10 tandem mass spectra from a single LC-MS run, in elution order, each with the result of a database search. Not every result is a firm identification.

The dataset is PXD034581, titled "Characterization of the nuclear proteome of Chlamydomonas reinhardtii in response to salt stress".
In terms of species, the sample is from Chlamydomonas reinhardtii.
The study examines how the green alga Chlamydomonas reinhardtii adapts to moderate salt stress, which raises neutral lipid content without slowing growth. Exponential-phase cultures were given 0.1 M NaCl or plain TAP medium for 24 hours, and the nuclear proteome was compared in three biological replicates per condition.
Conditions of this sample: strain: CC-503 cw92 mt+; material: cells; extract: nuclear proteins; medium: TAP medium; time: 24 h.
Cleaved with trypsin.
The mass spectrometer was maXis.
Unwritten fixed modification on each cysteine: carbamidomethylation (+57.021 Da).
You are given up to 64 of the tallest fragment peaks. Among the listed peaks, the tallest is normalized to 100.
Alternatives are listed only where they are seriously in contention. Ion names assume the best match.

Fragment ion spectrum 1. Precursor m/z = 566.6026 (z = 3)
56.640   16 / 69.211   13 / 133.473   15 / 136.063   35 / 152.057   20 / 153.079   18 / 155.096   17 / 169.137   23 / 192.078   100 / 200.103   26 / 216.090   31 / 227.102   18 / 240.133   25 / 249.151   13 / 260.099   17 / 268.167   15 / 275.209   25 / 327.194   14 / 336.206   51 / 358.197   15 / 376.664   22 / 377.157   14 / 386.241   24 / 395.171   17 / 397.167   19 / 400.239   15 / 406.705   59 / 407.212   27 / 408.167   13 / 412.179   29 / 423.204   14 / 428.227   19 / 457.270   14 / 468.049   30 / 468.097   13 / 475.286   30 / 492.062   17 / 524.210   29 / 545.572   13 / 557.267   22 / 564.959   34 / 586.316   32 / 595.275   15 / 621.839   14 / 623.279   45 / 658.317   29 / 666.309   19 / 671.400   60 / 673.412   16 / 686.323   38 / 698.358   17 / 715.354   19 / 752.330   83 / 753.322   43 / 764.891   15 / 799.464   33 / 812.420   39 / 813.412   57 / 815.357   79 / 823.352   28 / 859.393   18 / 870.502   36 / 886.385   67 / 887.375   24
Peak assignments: 240.133 (int. APA), 386.241 (y4), 406.705 (y8++), 428.227 (b4), 457.270 (y5), 557.267 (b5), 586.316 (y6), 595.275 (int. PEEAPA), 658.317 (a6), 686.323 (b6), 715.354 (y7), 812.420 (y8), 815.357 (b7), 886.385 (b8)
Leading candidate: RAEAEEEAPEEAPAAK, 99%
Precursor mass error: -2.6 ppm

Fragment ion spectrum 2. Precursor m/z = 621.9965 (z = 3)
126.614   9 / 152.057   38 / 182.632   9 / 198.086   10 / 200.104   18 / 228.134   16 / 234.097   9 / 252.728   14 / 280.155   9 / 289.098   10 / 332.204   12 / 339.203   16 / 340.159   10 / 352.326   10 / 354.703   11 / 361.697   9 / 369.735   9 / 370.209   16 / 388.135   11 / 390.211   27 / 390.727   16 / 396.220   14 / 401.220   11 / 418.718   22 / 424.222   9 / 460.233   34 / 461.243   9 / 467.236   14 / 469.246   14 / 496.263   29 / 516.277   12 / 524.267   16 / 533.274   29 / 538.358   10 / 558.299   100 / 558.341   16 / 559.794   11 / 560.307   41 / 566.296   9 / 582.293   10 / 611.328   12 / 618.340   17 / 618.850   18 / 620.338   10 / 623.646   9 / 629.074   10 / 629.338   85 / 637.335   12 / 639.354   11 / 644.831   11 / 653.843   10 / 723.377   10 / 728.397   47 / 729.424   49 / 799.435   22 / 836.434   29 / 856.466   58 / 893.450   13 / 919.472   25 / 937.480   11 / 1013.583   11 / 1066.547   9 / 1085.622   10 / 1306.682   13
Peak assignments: 200.104 (int. AAG), 228.134 (int. GAV), 339.203 (int. AVAP), 390.211 (y4), 418.718 (b10++), 460.233 (b11-H2O++), 461.243 (y5), 469.246 (b11++), 524.267 (b13-H2O++), 533.274 (b13++), 558.299 (y6), 559.794 (b14-H2O++), 566.296 (b6), 611.328 (y7-H2O), 618.340 (b15++), 629.338 (y7), 637.335 (b7), 644.831 (b16-H2O++), 653.843 (b16++), 728.397 (y8), 799.435 (y9), 836.434 (b10), 856.466 (y10), 919.472 (b11-H2O), 937.480 (b11), 1306.682 (b16)
Leading candidate: GRPPASAAAGTAGAVAPASAGR, 99%
Precursor mass error: -1.8 ppm

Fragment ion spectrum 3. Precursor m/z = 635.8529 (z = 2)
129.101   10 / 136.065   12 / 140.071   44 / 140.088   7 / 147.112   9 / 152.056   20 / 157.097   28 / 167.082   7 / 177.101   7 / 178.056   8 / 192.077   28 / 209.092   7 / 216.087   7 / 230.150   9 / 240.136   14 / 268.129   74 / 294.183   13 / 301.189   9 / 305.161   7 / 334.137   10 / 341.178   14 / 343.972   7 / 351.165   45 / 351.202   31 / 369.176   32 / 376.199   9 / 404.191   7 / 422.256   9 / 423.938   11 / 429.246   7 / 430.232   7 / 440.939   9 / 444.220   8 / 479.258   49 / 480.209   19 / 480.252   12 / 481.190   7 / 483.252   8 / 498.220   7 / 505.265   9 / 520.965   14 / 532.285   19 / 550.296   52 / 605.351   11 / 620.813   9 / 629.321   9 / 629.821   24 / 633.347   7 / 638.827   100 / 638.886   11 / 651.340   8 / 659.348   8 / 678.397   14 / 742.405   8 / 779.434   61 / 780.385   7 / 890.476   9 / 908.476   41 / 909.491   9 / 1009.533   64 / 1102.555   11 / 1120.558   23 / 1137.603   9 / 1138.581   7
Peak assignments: 129.101 (y1-H2O), 147.112 (y1), 301.189 (b3), 483.252 (y5-NH3), 505.265 (b10-H2O++), 629.321 (y6), 742.405 (y7), 1009.533 (b10-H2O)
Leading candidate: ATKDLIEQAGPK, 60%

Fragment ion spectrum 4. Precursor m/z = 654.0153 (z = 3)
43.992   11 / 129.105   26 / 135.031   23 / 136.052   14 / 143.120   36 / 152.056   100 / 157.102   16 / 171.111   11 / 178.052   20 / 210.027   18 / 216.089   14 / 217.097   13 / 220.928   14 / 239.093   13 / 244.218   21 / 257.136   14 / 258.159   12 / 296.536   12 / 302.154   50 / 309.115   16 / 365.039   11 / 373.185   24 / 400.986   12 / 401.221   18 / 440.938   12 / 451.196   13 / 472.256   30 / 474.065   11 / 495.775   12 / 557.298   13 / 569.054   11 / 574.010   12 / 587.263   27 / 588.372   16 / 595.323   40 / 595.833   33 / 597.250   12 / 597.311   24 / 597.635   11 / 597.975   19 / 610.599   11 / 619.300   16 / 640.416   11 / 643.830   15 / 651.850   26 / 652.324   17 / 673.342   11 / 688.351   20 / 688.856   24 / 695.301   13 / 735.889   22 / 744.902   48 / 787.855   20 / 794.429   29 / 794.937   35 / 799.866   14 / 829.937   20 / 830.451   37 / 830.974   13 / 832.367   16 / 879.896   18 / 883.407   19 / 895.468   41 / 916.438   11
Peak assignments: 143.120 (a2), 171.111 (b2), 302.154 (b3), 373.185 (b4), 401.221 (y3-NH3), 472.256 (b5), 595.323 (y12++), 597.311 (y18+++), 643.830 (y13-H2O++), 688.351 (y14++), 688.856 (y14++ iso1), 735.889 (y15-H2O++), 744.902 (y15++), 794.429 (y16++), 794.937 (y16++ iso1), 829.937 (y17++), 895.468 (y18++)
Leading candidate: AVMAVIADKGGNSSAAVSRR, 90%
Precursor mass error: -4.0 ppm

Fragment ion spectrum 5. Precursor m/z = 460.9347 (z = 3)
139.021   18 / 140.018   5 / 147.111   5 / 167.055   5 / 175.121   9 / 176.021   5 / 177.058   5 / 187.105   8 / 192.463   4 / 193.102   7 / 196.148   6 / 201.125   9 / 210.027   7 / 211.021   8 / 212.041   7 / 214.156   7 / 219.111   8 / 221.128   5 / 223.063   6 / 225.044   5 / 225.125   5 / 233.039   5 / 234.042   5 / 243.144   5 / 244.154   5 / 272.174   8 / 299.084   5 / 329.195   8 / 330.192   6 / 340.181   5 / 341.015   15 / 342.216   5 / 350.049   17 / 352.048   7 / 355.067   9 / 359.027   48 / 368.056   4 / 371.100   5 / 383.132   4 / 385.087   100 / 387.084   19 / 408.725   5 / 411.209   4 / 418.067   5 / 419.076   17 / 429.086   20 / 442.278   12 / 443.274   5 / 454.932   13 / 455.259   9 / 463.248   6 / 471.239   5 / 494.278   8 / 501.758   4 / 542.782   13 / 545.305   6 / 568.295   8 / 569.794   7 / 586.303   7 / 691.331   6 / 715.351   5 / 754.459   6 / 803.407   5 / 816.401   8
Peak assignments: 175.121 (y1), 214.156 (a2), 225.125 (b2-NH3), 272.174 (y2), 329.195 (y3), 342.216 (y6++), 442.278 (y4), 454.932 (precursor-H2O+++), 455.259 (precursor-NH3+++), 754.459 (y7)
Leading candidate: QLDAAKAQILGPR, 90%
Precursor mass error: -4.5 ppm

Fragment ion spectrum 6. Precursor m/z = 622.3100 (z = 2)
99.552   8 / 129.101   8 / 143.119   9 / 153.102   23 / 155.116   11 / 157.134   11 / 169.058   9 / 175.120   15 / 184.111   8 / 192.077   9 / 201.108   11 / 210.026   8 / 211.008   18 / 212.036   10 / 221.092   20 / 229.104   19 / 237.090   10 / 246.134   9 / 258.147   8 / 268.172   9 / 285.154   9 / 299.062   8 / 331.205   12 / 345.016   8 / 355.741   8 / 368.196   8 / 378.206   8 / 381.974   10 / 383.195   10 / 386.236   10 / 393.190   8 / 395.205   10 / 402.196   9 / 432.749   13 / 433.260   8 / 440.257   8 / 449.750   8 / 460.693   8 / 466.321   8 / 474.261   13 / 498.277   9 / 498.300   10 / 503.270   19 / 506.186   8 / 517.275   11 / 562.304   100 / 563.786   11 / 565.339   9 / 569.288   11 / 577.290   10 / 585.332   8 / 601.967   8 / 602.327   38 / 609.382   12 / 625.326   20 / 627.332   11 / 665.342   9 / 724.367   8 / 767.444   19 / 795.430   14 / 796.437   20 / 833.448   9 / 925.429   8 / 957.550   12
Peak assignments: 221.092 (y2), 368.196 (b3), 503.270 (b9-H2O++), 625.326 (b5), 767.444 (a7), 795.430 (b7)
Leading candidate: [-17.0265]-QQKKEGLPMMA, 90%
Precursor mass error: -3.7 ppm

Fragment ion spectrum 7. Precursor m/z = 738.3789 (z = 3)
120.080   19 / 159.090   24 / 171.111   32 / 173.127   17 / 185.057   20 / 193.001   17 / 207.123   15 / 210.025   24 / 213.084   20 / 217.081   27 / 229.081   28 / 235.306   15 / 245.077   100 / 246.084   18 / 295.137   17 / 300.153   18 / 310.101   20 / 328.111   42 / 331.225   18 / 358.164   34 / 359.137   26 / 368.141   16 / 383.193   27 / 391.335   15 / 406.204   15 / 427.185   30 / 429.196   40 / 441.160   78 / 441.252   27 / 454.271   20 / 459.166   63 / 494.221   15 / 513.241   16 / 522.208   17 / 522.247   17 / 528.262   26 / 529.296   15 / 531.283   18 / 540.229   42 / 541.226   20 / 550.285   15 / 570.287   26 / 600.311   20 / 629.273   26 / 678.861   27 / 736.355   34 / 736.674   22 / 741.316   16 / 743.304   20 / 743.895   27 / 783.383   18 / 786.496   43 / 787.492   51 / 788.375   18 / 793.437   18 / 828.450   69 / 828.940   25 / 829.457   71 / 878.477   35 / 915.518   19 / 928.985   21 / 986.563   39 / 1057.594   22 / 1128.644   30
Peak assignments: 229.081 (b2), 300.153 (int. AVE), 429.196 (int. AVEE), 441.160 (b4-H2O), 459.166 (b4), 529.296 (y11++), 540.229 (b5-H2O), 629.273 (b6), 786.496 (y8), 828.450 (y17++), 915.518 (y9), 986.563 (y10), 1057.594 (y11), 1128.644 (y12)
Leading candidate: [+42.0106]-ADETVAVEEVAAAEPASGKKAK, 90%
Precursor mass error: -3.4 ppm

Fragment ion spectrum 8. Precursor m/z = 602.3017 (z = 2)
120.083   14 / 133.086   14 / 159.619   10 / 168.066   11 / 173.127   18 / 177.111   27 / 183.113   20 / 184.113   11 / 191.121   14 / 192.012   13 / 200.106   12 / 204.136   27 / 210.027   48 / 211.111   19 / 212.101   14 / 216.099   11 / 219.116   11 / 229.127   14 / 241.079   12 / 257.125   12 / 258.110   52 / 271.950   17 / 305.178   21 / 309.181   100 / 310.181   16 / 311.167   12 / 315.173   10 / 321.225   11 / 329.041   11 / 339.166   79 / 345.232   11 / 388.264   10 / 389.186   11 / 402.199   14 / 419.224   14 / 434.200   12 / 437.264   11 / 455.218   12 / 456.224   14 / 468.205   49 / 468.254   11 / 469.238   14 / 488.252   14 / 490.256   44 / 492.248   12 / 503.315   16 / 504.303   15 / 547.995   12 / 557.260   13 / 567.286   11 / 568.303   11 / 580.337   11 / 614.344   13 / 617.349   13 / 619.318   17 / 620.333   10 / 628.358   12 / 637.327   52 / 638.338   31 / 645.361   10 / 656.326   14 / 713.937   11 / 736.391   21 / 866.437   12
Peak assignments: 120.083 (Imm-F), 183.113 (a2), 204.136 (y2), 211.111 (b2), 305.178 (y3), 311.167 (a3), 339.166 (b3), 402.199 (y4-NH3), 419.224 (y4), 434.200 (int. FANT), 468.205 (b4), 488.252 (y9-H2O++), 490.256 (y5), 567.286 (b5), 619.318 (y6-H2O), 637.327 (y6), 736.391 (y7)
Leading candidate: [-17.0265]-QVQEVFANTGK, 99%
Precursor mass error: -3.6 ppm

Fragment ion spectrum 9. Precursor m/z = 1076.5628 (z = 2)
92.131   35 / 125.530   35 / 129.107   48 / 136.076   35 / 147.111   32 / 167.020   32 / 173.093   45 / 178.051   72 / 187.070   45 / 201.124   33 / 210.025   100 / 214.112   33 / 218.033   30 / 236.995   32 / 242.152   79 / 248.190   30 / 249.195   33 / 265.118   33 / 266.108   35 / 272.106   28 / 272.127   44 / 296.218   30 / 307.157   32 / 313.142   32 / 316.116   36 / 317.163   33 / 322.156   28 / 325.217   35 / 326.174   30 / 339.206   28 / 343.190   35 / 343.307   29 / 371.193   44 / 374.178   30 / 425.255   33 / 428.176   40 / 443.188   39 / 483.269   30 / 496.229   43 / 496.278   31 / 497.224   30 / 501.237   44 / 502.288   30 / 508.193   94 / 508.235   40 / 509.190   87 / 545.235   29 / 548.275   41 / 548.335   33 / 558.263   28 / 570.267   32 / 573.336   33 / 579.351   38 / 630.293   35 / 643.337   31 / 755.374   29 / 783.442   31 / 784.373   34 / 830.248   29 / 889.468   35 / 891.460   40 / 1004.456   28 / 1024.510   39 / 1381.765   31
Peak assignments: 136.076 (Imm-Y), 147.111 (y1), 242.152 (b3), 371.193 (b4), 579.351 (y5), 891.460 (y16++), 1381.765 (y12)
Leading candidate: VAAEVDGEVLGEEFKGYVLK, 90%
Precursor mass error: +0.5 ppm

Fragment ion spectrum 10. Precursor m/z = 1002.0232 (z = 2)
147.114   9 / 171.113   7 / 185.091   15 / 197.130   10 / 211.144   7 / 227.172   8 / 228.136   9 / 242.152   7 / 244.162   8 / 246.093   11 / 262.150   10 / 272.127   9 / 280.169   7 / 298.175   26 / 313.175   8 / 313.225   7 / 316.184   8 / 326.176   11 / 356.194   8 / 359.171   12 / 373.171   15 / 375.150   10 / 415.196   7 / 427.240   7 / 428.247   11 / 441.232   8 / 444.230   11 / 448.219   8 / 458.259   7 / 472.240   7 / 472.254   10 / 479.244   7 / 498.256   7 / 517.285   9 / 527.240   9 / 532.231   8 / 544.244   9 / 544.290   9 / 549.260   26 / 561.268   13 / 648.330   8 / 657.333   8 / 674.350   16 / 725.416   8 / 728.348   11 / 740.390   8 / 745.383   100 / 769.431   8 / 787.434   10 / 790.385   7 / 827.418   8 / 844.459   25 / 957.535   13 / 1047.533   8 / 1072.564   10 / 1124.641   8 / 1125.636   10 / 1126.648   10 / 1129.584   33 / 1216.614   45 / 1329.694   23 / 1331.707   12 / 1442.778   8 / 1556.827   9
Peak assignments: 185.091 (b2-H2O), 197.130 (int. VP), 262.150 (y2), 298.175 (b3-H2O), 316.184 (b3), 373.171 (int. LSGD), 375.150 (int. TGES), 428.247 (int. NLLS), 448.219 (y4), 472.254 (int. LMNL), 532.231 (y5-NH3), 544.244 (b5-NH3), 549.260 (y5), 561.268 (b5), 648.330 (y6), 657.333 (b6-NH3), 674.350 (b6), 728.348 (y7-NH3), 745.383 (y7), 769.431 (b7-H2O), 787.434 (b7), 827.418 (y8-NH3), 844.459 (y8), 957.535 (y9), 1072.564 (y10), 1129.584 (y11), 1216.614 (y12), 1329.694 (y13), 1442.778 (y14), 1556.827 (y15)
Leading candidate: TTLMNLLSGDIVPVTGESR, 99%
Precursor mass error: -4.3 ppm